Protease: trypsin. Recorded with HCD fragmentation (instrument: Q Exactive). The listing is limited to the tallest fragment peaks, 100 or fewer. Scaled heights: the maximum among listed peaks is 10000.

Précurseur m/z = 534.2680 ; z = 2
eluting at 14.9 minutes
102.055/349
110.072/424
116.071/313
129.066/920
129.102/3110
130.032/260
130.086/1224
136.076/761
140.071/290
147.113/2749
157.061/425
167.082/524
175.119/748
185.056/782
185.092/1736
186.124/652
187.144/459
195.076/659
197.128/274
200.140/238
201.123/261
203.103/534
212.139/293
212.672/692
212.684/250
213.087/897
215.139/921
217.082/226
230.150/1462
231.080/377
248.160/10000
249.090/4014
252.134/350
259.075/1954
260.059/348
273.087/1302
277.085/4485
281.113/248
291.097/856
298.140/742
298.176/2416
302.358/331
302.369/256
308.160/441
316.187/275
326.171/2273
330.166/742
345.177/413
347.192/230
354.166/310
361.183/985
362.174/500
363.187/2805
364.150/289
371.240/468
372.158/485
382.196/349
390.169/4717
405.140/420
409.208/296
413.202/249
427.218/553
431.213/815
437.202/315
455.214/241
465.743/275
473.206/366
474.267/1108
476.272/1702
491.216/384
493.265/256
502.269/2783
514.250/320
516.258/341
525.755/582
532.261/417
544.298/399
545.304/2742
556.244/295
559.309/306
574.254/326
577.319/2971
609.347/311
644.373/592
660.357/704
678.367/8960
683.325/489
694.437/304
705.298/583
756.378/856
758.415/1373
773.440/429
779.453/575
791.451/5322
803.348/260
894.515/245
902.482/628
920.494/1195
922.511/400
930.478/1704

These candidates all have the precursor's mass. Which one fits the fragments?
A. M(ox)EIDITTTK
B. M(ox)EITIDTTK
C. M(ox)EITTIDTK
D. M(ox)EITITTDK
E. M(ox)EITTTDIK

The peptide is M(ox)EITTIDTK (C). Totals of matched b and y ions: 7 for A, 9 for B, 11 for C, 9 for D and 9 for E.

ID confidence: 99%
Interpreted peaks:
- Imm-E, 102.055
- y1-H2O, 129.102
- y1-NH3, 130.086
- y1, 147.113
- int TT-H2O, 185.092
- int IT-CO, 187.144
- int IT-H2O, 197.128
- int TT, 203.103
- b2-CH4SO, 213.087
- int IT, 215.139
- int DT, 217.082
- y2-H2O, 230.150
- y2, 248.160
- a2, 249.090
- b2-H2O, 259.075
- b2, 277.085
- int ITT-H2O, 298.176
- int ITT, 316.187
- b3-CH4SO, 326.171
- int TID, 330.166
- y3-H2O, 345.177
- a3, 362.174
- y3, 363.187
- b3-H2O, 372.158
- b3, 390.169
- b4-CH4SO, 427.218
- int TTID, 431.213
- b4-H2O, 473.206
- y4, 476.272
- b4, 491.216
- p-CH4SO 2+, 502.269
- p-NH3 2+, 525.755
- y5-H2O, 559.309
- b5-H2O, 574.254
- y5, 577.319
- y6-H2O, 660.357
- y6, 678.367
- b7-CH4SO, 756.378
- y7-H2O, 773.440
- y7, 791.451
- y8-H2O, 902.482
- y8, 920.494